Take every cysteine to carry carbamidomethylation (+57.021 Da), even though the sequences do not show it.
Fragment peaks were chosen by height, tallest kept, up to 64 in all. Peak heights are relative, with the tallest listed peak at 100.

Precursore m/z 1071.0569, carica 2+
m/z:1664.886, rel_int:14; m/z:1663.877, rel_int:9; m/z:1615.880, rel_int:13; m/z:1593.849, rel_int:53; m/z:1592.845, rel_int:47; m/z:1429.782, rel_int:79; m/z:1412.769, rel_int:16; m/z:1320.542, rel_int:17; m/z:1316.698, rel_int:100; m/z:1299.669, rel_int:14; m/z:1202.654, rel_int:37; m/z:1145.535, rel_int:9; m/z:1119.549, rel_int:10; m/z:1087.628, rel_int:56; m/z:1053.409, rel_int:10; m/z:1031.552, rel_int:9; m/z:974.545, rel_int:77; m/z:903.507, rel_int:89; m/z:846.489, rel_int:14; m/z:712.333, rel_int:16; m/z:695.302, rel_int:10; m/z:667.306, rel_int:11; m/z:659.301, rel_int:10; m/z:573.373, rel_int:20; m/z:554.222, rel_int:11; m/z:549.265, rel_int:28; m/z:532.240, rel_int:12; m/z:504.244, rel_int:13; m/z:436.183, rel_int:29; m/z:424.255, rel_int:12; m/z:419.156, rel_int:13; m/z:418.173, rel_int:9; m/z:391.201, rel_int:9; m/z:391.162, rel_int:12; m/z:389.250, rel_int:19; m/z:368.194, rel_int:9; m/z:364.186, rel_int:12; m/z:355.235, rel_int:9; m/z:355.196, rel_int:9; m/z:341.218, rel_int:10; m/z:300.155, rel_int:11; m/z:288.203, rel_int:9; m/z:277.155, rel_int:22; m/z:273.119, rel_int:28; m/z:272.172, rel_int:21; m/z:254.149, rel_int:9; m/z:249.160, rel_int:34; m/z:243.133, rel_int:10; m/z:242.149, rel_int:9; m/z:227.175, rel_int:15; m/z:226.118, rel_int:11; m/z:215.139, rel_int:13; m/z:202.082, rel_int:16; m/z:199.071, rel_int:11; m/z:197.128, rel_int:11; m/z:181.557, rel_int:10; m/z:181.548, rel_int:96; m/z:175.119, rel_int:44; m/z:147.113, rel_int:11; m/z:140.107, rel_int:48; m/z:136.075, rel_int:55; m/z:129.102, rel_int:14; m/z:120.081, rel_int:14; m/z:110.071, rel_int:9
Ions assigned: 136.075 [Y immonium]; 175.119 [y1]; 197.128 [internal-TL-H2O]; 202.082 [internal-SN]; 215.139 [internal-TL]; 242.149 [internal-LAG]; 249.160 [a2]; 273.119 [internal-SNA]; 277.155 [b2]; 288.203 [y2]; 300.155 [internal-DLA]; 364.186 [b3]; 389.250 [y3]; 436.183 [internal-YSNA]; 532.240 [b5-NH3]; 549.265 [b5]; 573.373 [y4]; 695.302 [b6-NH3]; 712.333 [b6]; 846.489 [y6]; 903.507 [y7]; 974.545 [y8]; 1087.628 [y9]; 1202.654 [y10]; 1299.669 [y11-NH3]; 1316.698 [y11]; 1429.782 [y12]; 1592.845 [y13]; 1593.849 [y13 M+1]; 1663.877 [y14]; 1664.886 [y14 M+1]
Candidate sequences:
- LYSNAYLNDLAGCIK(prop)TLR - very likely
Modified residues: propionylation on K15 | Elemental formula: C95H153N25O29S | Intensity explained: 66% | Bonds covered: 15 of 17 | Species: Homo sapiens | Observed mass: 2140.099 Da | Stretches of unproven order: L1-Y2, C13-I14

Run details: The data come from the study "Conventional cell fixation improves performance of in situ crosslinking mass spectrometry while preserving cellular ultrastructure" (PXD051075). Organisms in this study: Escherichia coli and Homo sapiens. The sample: strain: A549; material: cells; treatment: 4% formaldehyde fixation; dose: 1 mM labeling reagent; time: 30 min labeling; medium: Ham's F-12K with 10% FBS. Protease: trypsin. Setup: Orbitrap Eclipse, HCD.